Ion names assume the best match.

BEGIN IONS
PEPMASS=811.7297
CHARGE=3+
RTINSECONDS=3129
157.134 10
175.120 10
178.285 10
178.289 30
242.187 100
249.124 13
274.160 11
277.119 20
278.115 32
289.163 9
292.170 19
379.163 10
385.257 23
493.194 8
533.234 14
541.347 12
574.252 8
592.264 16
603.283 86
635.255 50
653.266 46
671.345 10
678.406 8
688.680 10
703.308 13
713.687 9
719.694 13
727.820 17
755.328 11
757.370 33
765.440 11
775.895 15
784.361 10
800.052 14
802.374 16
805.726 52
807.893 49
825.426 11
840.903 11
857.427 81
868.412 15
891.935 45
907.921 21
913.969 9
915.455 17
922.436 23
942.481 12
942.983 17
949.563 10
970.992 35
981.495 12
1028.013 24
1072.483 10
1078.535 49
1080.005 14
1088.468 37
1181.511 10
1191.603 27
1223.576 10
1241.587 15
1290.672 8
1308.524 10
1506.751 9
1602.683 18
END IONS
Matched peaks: 175.120 (y1), 385.257 (y3), 541.347 (y5), 678.406 (y6), 765.440 (y7), 949.563 (y9), 671.345 (y13++), 757.370 (y15++), 807.893 (y16++), 857.427 (y17++), 913.969 (y18++), 942.481 (y19++), 970.992 (y20++), 1028.013 (y21++), 1078.535 (y22++), 278.115 (b2), 379.163 (b3), 775.895 (y16-CH4SO++), 825.426 (y17-CH4SO++), 703.308 (b7-NH3), 802.374 (b8-NH3), 805.726 (p-H2O+++), 942.983 (y19++ isotope)
Possible identities: {"YNTNGGIVTGDGMGM[Oxidation]ALSHGVPLR": "55%", "YNTNGGIVTGDGM[Oxidation]GMALSHGVPLR": "40%"}
Protein match: Fumarate reductase flavoprotein subunit (frdA, P00363)
Protein positions: 202-225
Observed mass: 2432.167 Da

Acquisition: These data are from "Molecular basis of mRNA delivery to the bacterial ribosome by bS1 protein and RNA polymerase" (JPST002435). This one is from Escherichia coli. Sample details: fraction: peptide SEC fraction 8. Digested with trypsin. Fragmentation was carried out by HCD, with Orbitrap Fusion Lumos as the instrument.